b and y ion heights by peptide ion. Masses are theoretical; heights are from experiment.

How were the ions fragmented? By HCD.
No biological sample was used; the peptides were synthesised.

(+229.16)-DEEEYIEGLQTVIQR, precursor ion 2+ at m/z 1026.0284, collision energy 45
{175.119, 7499} y1
{303.178, 1700} y2
{345.197, 8998} b1
{416.262, 1500} y3
{474.240, 5200} b2
{515.330, 1000} y4
{603.282, 5200} b3
{616.378, 800} y5
{732.325, 9999} b4
{744.436, 400} y6
{857.520, 200} y7
{895.388, 7900} b5
{914.542, 1899} y8
{1008.472, 1999} b6
{1043.584, 600} y9
{1137.515, 1400} b7
{1156.668, 400} y10
{1194.536, 2300} b8
{1307.620, 400} b9
{1319.732, 600} y11
{1448.774, 200} y12
{1577.817, 200} y13

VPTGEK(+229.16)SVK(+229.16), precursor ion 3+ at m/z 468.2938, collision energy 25
{197.128, 1276} b2
{298.176, 426} b3
{376.276, 2979} y1
{421.253, 851} b6 2+
{460.321, 1276} y4 2+
{464.769, 851} b7 2+
{475.344, 426} y2
{514.303, 638} b8 2+
{524.842, 851} y5 2+
{553.353, 4680} y6 2+
{562.376, 1276} y3
{603.877, 9999} y7 2+
{652.403, 2979} y8 2+

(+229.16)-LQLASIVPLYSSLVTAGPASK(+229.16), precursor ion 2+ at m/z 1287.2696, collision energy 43
{343.254, 5497} b1
{376.276, 2600} y1
{463.308, 2800} y2
{471.313, 9398} b2
{534.345, 300} y3
{584.397, 5497} b3
{631.398, 3798} y4
{655.434, 6601} b4
{688.419, 5097} y5
{742.466, 9999} b5
{759.456, 2300} y6
{855.550, 4099} b6
{860.504, 2300} y7
{954.619, 3701} b7
{959.572, 800} y8
{1072.656, 200} y9
{1159.688, 200} y10
{1164.755, 300} b9
{1246.720, 300} y11
{1619.921, 100} y14

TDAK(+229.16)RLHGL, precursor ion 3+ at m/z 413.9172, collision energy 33
{132.102, 2600} y1
{189.123, 3601} y2
{217.082, 1600} b2
{288.119, 200} b3
{326.182, 1200} y3
{401.243, 4599} b5 2+
{439.266, 200} y4
{457.785, 2700} b6 2+
{476.816, 1100} y6 2+
{512.335, 9999} y7 2+
{526.314, 4599} b7 2+
{554.825, 3200} b8 2+
{569.848, 7001} y8 2+
{595.367, 500} y5

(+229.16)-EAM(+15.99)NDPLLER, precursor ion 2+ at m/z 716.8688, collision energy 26
{175.119, 1200} y1
{359.213, 600} b1
{430.250, 300} b2
{577.285, 100} b3
{627.382, 9999} y5
{806.355, 5297} b5
{856.452, 100} y7
{1016.492, 200} b7
{1074.525, 200} y9
{1129.576, 100} b8
{1258.619, 400} b9

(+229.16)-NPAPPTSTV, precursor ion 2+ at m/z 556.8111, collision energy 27
{118.086, 200} y1
{219.134, 1700} y2
{306.166, 400} y3
{344.213, 600} b1
{441.266, 200} b2
{504.266, 300} y5
{512.303, 9999} b3
{601.319, 3401} y6
{609.356, 400} b4
{807.456, 2500} b6
{894.488, 1300} b7
{995.536, 200} b8

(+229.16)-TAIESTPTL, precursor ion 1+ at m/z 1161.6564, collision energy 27
{330.202, 500} y3
{331.218, 500} b1
{402.255, 1000} b2
{431.250, 100} y4
{515.339, 2300} b3
{644.382, 3100} b4
{731.414, 2500} b5
{832.461, 9999} b6
{1030.562, 1100} b8

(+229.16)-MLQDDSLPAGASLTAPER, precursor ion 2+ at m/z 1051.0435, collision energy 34
{175.119, 4545} y1
{361.211, 8183} b1
{401.214, 3635} y3
{472.251, 909} y4
{474.295, 5454} b2
{573.299, 909} y5
{602.353, 2727} b3
{717.380, 5454} b4
{773.415, 909} y7
{832.407, 8183} b5
{901.474, 909} y9
{919.439, 4545} b6
{1032.523, 7270} b7
{1069.564, 9999} y11
{1182.648, 909} y12
{1269.680, 4545} y13
{1384.707, 3635} y14
{1499.734, 909} y15

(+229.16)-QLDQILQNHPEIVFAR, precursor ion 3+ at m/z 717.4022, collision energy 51
{120.081, 1899} imm F
{175.119, 2900} y1
{246.156, 500} y2
{358.229, 5000} b1
{393.224, 500} y3
{471.313, 2099} b2
{492.293, 600} y4
{586.340, 9999} b3
{605.377, 1200} y5
{714.398, 6401} b4
{734.420, 500} y6
{827.482, 1500} b5
{831.472, 1400} y7
{940.567, 300} b6
{968.531, 100} y8

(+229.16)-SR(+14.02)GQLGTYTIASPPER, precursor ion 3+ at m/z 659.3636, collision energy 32
{175.119, 3501} y1
{244.163, 300} b2 2+
{249.637, 900} y4 2+
{272.674, 300} b3 2+
{293.153, 200} y5 2+
{336.703, 400} b4 2+
{393.245, 500} b5 2+
{401.214, 700} y3
{421.756, 800} b6 2+
{472.280, 2300} b7 2+
{498.267, 4599} y4
{553.811, 3999} b8 2+
{585.299, 4899} y5
{604.335, 9398} b9 2+
{656.336, 9999} y6
{660.877, 5097} b10 2+
{672.399, 200} b4
{696.396, 5000} b11 2+
{739.912, 3899} b12 2+
{769.420, 3000} y7
{785.483, 200} b5
{842.505, 400} b6
{870.468, 2400} y8
{901.486, 600} b15 2+
{943.552, 500} b7
{1033.531, 900} y9
{1106.616, 500} b8
{1134.579, 200} y10
{1191.600, 500} y11
{1207.663, 600} b9
{1478.816, 200} b12